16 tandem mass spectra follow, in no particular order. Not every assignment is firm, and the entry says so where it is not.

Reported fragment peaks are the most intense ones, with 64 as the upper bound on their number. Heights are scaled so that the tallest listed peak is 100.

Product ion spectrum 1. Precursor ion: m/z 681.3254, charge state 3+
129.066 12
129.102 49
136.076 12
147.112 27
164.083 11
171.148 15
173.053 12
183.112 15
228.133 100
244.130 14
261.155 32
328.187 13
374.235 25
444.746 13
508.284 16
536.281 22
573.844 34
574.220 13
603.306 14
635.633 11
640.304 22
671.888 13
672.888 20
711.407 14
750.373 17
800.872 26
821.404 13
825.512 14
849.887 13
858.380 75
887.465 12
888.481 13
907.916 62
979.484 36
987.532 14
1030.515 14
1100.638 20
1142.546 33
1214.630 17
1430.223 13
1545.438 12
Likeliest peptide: AGVVN(deam)GTYHYGTAFGGDQVK (good, 90%)
Modified residues: deamidation on N5; Formula: C91H132N24O30; Mass error: +0.1 ppm; Backbone bonds with an ion: 12 of 19; Protein's organism: Caenorhabditis elegans; Neutral mass: 2040.954 Da; Stretches of unproven order: A1-G2, G6-Y8, G11-T12, G15-D17, Q18-V19
Matched peaks:
mz,ion
147.112,y1
374.235,y3
603.306,y6
750.373,y7
821.404,y8
979.484,y10
1142.546,y11
640.304,y12^2
800.872,y15^2
858.380,y16^2
907.916,y17^2
129.066,b2
228.133,b3
129.102,y1-18
173.053,internal N(deam)G
136.076,immonium Y

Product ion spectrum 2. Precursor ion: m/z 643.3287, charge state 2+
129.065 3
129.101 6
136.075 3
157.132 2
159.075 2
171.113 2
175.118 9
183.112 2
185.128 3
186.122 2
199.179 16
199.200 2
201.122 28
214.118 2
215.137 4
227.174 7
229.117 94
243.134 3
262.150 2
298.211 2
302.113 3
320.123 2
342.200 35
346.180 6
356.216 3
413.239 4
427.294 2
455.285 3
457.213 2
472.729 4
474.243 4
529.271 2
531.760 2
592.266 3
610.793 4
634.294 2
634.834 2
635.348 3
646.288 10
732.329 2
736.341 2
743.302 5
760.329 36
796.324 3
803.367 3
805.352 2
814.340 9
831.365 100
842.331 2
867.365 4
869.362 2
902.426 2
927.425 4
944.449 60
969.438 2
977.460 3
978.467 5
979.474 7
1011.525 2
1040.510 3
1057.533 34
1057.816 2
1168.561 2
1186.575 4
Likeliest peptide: VEIIAND(cam)QGNR (good, 90%)
Modified residues: carbamidomethylation on D7; Formula: C52H88N18O20; Mass error: +0.5 ppm; Backbone bonds with an ion: 9 of 10; Neutral mass: 1284.643 Da; Stretches of unproven order: G9-N10
Matched peaks:
mz,ion
175.118,y1
346.180,y3
474.243,y4
646.288,y5
760.329,y6
831.365,y7
944.449,y8
472.729,y8^2
1057.533,y9
529.271,y9^2
1186.575,y10
229.117,b2
342.200,b3
455.285,b4
457.213,y4-17
743.302,y6-17
814.340,y7-17
927.425,y8-17
1040.510,y9-17
1168.561,y10-18
979.474,b9-18
201.122,a2
157.132,internal IA-28
185.128,internal IA
199.179,internal II-28
215.137,internal EI-28
227.174,internal II
243.134,internal EI
298.211,internal IIA
356.216,internal EII

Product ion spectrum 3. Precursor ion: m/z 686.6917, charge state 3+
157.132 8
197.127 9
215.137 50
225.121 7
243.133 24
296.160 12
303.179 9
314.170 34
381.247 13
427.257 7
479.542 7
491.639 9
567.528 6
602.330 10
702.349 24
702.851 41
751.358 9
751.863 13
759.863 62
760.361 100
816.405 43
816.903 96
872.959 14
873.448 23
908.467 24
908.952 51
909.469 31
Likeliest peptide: ELALLNGTFRPEDLAN(deam)GAR (fair, 80%)
Neutral mass: 2057.053 Da
Matched peaks:
mz,ion
303.179,y3
602.330,y6
702.851,y13^2
759.863,y14^2
816.405,y15^2
872.959,y16^2
908.467,y17^2
243.133,b2
314.170,b3
427.257,b4
751.358,y14-17^2
225.121,b2-18
296.160,b3-18
215.137,a2
751.863,y14-17^2+i
760.361,y14^2+i

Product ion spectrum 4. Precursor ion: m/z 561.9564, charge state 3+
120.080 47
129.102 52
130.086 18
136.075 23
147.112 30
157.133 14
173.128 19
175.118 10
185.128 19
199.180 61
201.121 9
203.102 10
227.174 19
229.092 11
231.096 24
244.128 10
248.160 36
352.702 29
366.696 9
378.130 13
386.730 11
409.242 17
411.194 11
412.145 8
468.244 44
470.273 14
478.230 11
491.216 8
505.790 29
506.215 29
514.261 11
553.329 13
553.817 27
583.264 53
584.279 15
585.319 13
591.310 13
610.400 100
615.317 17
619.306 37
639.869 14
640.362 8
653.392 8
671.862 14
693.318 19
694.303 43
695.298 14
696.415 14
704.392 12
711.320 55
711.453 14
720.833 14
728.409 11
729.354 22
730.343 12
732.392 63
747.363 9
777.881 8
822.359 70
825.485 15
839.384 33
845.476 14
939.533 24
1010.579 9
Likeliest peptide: IIKDDFLQQN(deam)GYTK (firm, 99%)
Modified residues: deamidation on N10; Formula: C76H118N18O25; Mass error: -2.5 ppm; Backbone bonds with an ion: 9 of 13; Protein's organism: Caenorhabditis elegans; Neutral mass: 1682.847 Da; Stretches of unproven order: K3-D5, G11-Y12
Matched peaks:
mz,ion
147.112,y1
248.160,y2
468.244,y4
583.264,y5
711.320,y6
839.384,y7
729.354,y12^2
227.174,b2
585.319,b5
732.392,b6
366.696,b6^2
845.476,b7
129.102,y1-18
130.086,y1-17
693.318,y6-18
694.303,y6-17
822.359,y7-17
411.194,y7-18^2
720.833,y12-17^2
199.180,a2
704.392,a6
244.128,internal KD
378.130,internal DDF
120.080,immonium F
136.075,immonium Y

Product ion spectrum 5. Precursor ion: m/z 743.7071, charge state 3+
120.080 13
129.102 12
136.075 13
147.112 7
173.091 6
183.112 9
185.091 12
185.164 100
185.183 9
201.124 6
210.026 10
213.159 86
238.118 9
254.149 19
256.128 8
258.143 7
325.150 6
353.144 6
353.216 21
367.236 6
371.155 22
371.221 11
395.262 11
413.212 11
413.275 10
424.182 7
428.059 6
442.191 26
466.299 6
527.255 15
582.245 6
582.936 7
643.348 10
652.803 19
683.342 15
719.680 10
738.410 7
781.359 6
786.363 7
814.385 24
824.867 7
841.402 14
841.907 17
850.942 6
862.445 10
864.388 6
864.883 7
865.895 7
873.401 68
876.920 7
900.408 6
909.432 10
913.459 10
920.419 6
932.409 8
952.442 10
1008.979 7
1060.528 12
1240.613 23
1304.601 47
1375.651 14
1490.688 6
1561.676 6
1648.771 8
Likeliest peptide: no reliable match
Neutral mass: 2228.099 Da

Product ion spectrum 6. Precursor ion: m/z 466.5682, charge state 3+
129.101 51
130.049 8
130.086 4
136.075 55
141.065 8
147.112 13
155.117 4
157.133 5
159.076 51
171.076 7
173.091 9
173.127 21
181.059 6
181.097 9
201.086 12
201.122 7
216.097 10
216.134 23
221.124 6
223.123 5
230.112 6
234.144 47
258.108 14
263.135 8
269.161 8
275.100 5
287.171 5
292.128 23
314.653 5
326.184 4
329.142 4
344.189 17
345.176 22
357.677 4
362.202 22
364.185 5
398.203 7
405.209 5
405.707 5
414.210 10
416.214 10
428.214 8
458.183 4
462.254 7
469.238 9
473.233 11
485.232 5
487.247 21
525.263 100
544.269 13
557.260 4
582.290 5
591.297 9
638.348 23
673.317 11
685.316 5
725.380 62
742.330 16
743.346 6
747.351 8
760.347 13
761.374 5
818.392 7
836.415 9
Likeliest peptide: SKAEAE(cam)SLYQSK (tentative, 40%); or SKAE(cam)AESLYQSK (speculative, 30%)
The peaks do not settle the modification site.
Neutral mass: 1396.683 Da
Matched peaks for the leading candidate:
mz,ion
147.112,y1
234.144,y2
362.202,y3
525.263,y4
263.135,y4^2
638.348,y5
725.380,y6
216.134,b2
287.171,b3
416.214,b4
487.247,b5
673.317,b6
760.347,b7
129.101,y1-18
130.086,y1-17
344.189,y3-18
345.176,y3-17
173.091,y3-17^2
269.161,b3-18
398.203,b4-18
469.238,b5-18
742.330,b7-18
428.214,b8-18^2
173.127,internal SL-28
201.086,internal AE
201.122,internal SL
216.097,internal QS
230.112,internal AE(cam)-28
258.108,internal AE(cam)
292.128,internal YQ
364.185,internal SLY
405.209,internal LYQ
458.183,internal AEAE(cam)
136.075,immonium Y

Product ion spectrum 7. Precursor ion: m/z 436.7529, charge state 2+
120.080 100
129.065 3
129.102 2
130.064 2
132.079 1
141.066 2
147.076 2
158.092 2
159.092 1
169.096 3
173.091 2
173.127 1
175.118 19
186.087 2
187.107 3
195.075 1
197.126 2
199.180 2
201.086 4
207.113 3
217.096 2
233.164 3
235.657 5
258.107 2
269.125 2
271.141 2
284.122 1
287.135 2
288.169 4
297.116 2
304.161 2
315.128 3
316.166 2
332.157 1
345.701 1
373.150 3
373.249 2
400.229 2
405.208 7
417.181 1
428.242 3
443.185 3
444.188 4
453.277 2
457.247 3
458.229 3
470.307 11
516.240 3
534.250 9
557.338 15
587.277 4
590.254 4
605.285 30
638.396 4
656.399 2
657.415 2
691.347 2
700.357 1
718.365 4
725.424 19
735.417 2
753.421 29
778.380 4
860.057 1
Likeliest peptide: FS(-h2o)VSPVVR (good, 85%)
Modified residues: dehydration on S2; Formula: C41H65N11O10; Mass error: -0.4 ppm; Backbone bonds with an ion: 6 of 7; Protein's organism: Caenorhabditis elegans; Neutral mass: 871.491 Da; Stretches of unproven order: none
Matched peaks:
mz,ion
175.118,y1
373.249,y3
470.307,y4
235.657,y4^2
557.338,y5
656.399,y6
725.424,y7
217.096,b2
316.166,b3
158.092,y1-17
453.277,y4-17
638.396,y6-18
288.169,a3
428.242,precursor-17^2
169.096,internal S(-h2o)V
187.107,internal VS
197.126,internal PV
120.080,immonium F

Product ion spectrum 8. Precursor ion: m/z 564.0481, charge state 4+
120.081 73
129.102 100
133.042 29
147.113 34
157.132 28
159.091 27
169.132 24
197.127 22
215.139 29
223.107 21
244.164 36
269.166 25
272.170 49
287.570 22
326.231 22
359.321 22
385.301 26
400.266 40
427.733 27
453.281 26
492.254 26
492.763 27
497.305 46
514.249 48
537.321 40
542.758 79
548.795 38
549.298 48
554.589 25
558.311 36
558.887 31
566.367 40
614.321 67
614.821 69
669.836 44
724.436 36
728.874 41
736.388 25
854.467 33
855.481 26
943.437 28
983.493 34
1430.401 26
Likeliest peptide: AGKPVIC(cam)ATQMLESMVHKPR (firm, 99%)
Modified residues: carbamidomethylation on C7; Formula: C96H165N29O27S3; Mass error: +1.8 ppm; Backbone bonds with an ion: 10 of 19; Protein's organism: Caenorhabditis elegans; Neutral mass: 2252.163 Da; Stretches of unproven order: A1-V5, C7-A8, T9-Q10, S14-V16, P19-R20
Matched peaks:
mz,ion
272.170,y2
400.266,y3
537.321,y4
269.166,y4^2
854.467,y7
427.733,y7^2
983.493,y8
492.254,y8^2
548.795,y9^2
614.321,y10^2
728.874,y12^2
453.281,b5
566.367,b6
669.836,y11-17^2
120.081,b3-18^2
133.042,immonium C(cam)
549.298,y9^2+i
614.821,y10^2+i

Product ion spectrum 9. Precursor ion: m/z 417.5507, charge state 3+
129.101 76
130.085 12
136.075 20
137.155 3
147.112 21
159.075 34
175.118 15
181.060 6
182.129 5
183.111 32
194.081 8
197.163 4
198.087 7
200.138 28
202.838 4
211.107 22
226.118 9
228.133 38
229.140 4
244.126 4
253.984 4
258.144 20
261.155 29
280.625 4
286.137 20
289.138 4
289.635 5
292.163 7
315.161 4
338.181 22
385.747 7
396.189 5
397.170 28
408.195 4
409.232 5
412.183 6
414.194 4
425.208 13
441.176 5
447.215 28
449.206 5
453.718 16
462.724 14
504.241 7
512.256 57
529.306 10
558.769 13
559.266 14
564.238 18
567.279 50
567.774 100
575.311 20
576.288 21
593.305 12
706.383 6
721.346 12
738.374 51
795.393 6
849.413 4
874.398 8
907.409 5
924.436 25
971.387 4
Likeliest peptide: VQVE(cam)YKGENK (fair, 75%)
Neutral mass: 1249.630 Da
Matched peaks:
mz,ion
147.112,y1
261.155,y2
447.215,y4
575.311,y5
738.374,y6
924.436,y7
462.724,y7^2
512.256,y8^2
576.288,y9^2
228.133,b2
129.101,y1-18
130.085,y1-17
244.126,y2-17
721.346,y6-17
907.409,y7-17
453.718,y7-18^2
567.279,y9-18^2
567.774,y9-17^2
211.107,b2-17
200.138,a2
258.144,internal VE(cam)-28
286.137,internal VE(cam)
292.163,internal YK
414.194,internal QVE(cam)
136.075,immonium Y

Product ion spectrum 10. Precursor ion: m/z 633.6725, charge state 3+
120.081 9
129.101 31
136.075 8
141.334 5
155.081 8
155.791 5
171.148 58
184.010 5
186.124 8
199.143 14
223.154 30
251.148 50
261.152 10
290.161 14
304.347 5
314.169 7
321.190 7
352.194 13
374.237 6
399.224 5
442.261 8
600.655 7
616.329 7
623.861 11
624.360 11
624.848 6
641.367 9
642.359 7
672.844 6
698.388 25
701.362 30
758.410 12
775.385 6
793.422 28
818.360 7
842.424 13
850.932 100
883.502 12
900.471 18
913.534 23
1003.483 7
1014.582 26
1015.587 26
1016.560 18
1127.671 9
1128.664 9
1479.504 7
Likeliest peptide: VVDALGNPIDGKGPIANAR with a sodium ion in place of a proton (+21.982 Da); the site is not settled (tentative, 40%)
Neutral mass: 1897.996 Da
Matched peaks:
mz,ion
641.367,y6
321.190,y6^2
698.388,y7
883.502,y9
442.261,y9^2
672.844,y13^2
701.362,y14^2
793.422,y16^2
850.932,y17^2
900.471,y18^2
199.143,b2
314.169,b3
1003.483,y10-17
842.424,y17-17^2
171.148,a2
155.081,internal GP
186.124,internal GK
399.224,internal VDAL

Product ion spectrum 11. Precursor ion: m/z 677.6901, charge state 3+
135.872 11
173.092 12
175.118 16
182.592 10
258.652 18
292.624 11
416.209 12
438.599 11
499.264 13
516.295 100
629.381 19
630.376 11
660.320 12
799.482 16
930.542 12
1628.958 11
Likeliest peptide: ATGSVIAGTNGTSN(deam)GLIPMLR (tentative, 45%); or ATGSVIAGTN(deam)GTSNGLIPMLR (tentative, 45%)
Protein's organism: Caenorhabditis elegans; Neutral mass: 2030.048 Da
Matched peaks for the leading candidate:
mz,ion
175.118,y1
516.295,y4
258.652,y4^2
629.381,y5
799.482,y7
173.092,b2
416.209,b5
499.264,y4-17

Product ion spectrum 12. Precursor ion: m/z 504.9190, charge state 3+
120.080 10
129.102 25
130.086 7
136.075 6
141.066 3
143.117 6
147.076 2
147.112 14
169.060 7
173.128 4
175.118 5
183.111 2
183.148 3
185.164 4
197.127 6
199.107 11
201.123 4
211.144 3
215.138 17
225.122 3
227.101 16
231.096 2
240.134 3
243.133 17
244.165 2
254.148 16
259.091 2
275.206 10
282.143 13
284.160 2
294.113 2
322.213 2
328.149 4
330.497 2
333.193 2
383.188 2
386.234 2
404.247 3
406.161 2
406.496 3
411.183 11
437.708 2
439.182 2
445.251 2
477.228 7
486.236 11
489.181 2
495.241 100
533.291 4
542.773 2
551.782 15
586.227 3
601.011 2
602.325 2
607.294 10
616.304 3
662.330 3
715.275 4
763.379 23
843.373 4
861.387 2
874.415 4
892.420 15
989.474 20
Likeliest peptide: (pyro)-EGLELPETEEEKK (fair, 75%)
Neutral mass: 1511.735 Da
Matched peaks:
mz,ion
147.112,y1
275.206,y2
404.247,y3
533.291,y4
662.330,y5
763.379,y6
892.420,y7
989.474,y8
495.241,y8^2
551.782,y9^2
616.304,y10^2
169.060,b2
282.143,b3
411.183,b4
129.102,y1-18
130.086,y1-17
386.234,y3-18
874.415,y7-18
437.708,y7-18^2
486.236,y8-18^2
542.773,y9-18^2
607.294,y10-18^2
141.066,a2
254.148,a3
383.188,a4
183.148,internal LP-28
199.107,internal PE-28
211.144,internal LP
215.138,internal LE-28
225.122,internal LE-18
227.101,internal PE
231.096,internal ET
243.133,internal LE
259.091,internal EE
328.149,internal PET
489.181,internal ETEE
715.275,internal PETEEE

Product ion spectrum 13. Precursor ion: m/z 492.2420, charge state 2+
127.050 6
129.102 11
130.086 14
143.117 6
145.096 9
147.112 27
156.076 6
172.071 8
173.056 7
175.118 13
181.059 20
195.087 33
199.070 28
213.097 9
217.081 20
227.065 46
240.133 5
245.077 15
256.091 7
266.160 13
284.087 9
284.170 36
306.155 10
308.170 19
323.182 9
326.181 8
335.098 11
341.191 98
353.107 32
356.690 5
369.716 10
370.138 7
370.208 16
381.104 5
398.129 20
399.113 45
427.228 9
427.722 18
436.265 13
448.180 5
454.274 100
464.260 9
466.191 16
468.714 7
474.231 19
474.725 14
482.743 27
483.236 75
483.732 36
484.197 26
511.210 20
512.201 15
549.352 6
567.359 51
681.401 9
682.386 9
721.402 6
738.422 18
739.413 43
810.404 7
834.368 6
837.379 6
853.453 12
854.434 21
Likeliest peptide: EDGN(deam)ILGHK (firm, 99%)
Modified residues: deamidation on N4; Formula: C41H66N12O16; Mass error: -2.6 ppm; Backbone bonds with an ion: 8 of 8; Protein's organism: Aequorea victoria; Neutral mass: 982.469 Da; Stretches of unproven order: none
Matched peaks:
mz,ion
147.112,y1
284.170,y2
341.191,y3
454.274,y4
567.359,y5
682.386,y6
739.413,y7
370.208,y7^2
854.434,y8
427.722,y8^2
245.077,b2
837.379,b8
129.102,y1-18
130.086,y1-17
266.160,y2-18
323.182,y3-18
436.265,y4-18
227.065,b2-18
284.087,b3-18
399.113,b4-18
512.201,b5-18
217.081,a2
483.236,precursor-18^2
483.732,precursor-17^2
173.056,internal DG
195.087,internal GH
308.170,internal LGH

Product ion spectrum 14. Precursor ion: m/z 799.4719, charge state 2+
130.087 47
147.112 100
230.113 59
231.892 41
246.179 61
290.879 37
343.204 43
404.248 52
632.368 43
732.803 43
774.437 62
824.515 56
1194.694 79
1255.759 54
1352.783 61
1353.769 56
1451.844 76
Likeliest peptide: TGALFQRPPLISAVK (good, 85%)
Modified residues: none; Formula: C74H124N20O19; Mass error: -3.7 ppm; Backbone bonds with an ion: 6 of 14; Protein's organism: Caenorhabditis elegans; Neutral mass: 1596.929 Da; Stretches of unproven order: T1-A3, F5-R7, P8-I11, S12-A13
Matched peaks:
mz,ion
147.112,y1
246.179,y2
404.248,y4
824.515,y8
1255.759,y11
230.113,b3
343.204,b4
774.437,b7
1194.694,b11
1352.783,b13
1451.844,b14
130.087,y1-17
632.368,b12-18^2

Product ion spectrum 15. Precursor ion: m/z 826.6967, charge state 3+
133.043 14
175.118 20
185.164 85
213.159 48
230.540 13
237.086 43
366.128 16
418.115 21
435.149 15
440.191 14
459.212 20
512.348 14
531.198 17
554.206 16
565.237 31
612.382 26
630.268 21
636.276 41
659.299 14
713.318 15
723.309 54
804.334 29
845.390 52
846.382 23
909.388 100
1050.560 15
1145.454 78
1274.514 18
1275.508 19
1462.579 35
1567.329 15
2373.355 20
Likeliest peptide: unknown
Neutral mass: 2477.068 Da

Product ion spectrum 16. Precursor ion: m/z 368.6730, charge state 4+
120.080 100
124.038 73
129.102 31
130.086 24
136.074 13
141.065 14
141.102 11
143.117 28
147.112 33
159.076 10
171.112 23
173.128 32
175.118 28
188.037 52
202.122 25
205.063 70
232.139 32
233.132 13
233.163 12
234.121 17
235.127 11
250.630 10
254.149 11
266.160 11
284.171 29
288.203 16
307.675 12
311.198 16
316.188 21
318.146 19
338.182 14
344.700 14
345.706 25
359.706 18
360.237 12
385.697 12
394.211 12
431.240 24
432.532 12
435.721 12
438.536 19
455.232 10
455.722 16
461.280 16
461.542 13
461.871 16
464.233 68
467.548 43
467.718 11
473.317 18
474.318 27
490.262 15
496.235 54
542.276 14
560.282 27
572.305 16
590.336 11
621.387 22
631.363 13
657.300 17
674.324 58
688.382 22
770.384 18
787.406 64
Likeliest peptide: ASLENSLEETKGR with a calcium ion in place of two protons (+37.947 Da); the site is not settled (tentative, 40%)
Neutral mass: 1470.663 Da
Matched peaks:
mz,ion
175.118,y1
232.139,y2
360.237,y3
461.280,y4
657.300,y11^2
438.536,y11^3
467.548,y12^3
159.076,b2
141.065,b2-18
254.149,b3-18

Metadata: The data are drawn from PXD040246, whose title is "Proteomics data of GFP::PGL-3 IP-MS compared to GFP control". The sample material stems from Caenorhabditis elegans. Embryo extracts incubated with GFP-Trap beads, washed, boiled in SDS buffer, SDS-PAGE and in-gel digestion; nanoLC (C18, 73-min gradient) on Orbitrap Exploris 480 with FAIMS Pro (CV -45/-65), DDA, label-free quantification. Conditions of this sample: material: embryos; treatment: heat stress (26 °C); extract: GFP-Trap immunoprecipitation. The peptides come from proteins digested with trypsin. How were the spectra acquired? On Orbitrap Exploris 480, using HCD.